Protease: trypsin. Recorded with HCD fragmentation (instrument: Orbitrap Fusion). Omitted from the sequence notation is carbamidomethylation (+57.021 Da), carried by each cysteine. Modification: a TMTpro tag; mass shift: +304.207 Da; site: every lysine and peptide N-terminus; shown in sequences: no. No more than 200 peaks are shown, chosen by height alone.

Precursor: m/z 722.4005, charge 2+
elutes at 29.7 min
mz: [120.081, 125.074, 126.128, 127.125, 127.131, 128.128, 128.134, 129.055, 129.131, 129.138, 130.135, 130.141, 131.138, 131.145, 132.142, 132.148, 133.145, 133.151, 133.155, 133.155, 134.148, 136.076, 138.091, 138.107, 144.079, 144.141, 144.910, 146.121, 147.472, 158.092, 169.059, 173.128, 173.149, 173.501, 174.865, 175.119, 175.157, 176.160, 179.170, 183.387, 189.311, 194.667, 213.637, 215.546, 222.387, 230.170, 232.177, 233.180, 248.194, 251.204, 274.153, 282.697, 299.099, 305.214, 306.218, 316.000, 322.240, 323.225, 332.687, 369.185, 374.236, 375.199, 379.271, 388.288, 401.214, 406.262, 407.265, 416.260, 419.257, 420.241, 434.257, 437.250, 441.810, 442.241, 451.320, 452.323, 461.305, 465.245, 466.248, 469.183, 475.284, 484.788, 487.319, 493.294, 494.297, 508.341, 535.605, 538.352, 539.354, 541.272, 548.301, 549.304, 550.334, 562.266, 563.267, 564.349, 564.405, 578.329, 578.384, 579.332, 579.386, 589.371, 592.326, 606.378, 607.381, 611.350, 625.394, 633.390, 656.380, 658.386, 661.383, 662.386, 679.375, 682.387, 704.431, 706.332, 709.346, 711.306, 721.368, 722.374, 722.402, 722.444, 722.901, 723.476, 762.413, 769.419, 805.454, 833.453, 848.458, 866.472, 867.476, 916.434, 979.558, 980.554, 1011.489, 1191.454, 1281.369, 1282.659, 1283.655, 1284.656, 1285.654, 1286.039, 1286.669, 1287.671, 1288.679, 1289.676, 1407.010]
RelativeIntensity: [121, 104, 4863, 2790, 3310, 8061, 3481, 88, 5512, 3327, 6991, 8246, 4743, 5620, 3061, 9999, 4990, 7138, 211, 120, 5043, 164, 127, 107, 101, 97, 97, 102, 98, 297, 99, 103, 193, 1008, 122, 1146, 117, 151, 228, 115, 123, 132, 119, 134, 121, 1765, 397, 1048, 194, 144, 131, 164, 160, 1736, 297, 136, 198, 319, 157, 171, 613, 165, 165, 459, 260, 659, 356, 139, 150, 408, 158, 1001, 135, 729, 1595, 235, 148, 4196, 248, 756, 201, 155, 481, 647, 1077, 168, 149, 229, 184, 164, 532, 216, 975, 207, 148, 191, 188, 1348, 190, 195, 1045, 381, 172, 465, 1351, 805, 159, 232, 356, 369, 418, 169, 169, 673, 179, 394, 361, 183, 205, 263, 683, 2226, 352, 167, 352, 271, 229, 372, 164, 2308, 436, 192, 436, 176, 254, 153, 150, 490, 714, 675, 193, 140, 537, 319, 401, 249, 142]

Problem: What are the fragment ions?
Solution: 126.128 -> reporter ion, 127.125 -> reporter ion, 127.131 -> reporter ion, 128.128 -> reporter ion, 128.134 -> reporter ion, 129.131 -> reporter ion, 129.138 -> reporter ion, 130.135 -> reporter ion, 130.141 -> reporter ion, 131.138 -> reporter ion, 131.145 -> reporter ion, 132.142 -> reporter ion, 132.148 -> reporter ion, 133.145 -> reporter ion, 133.151 -> reporter ion, 133.155 -> reporter ion, 133.155 -> reporter ion, 134.148 -> reporter ion, 305.214 -> cleaved tag, 306.218 -> cleaved tag isotope, 437.250 -> a1, 451.320 -> y1, 452.323 -> y1 isotope, 465.245 -> b1, 466.248 -> b1 isotope, 550.334 -> a2, 578.329 -> b2, 579.332 -> b2 isotope, 611.350 -> y2, 682.387 -> y3, 722.402 -> prec++, 722.901 -> prec++ isotope, 762.413 -> b4, 769.419 -> y4, 805.454 -> a5, 833.453 -> b5, 848.458 -> y5-H2O, 866.472 -> y5, 867.476 -> y5 isotope, 979.558 -> y6, 980.554 -> y6 isotope

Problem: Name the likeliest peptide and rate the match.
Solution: CLPSACK
Estimated confidence: 0.99

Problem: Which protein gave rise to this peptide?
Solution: von Willebrand factor (Vwf, F1M957), residues 2494 to 2500.

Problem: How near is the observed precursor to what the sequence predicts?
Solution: Error in ppm: -0.4 (calculated m/z 722.4008).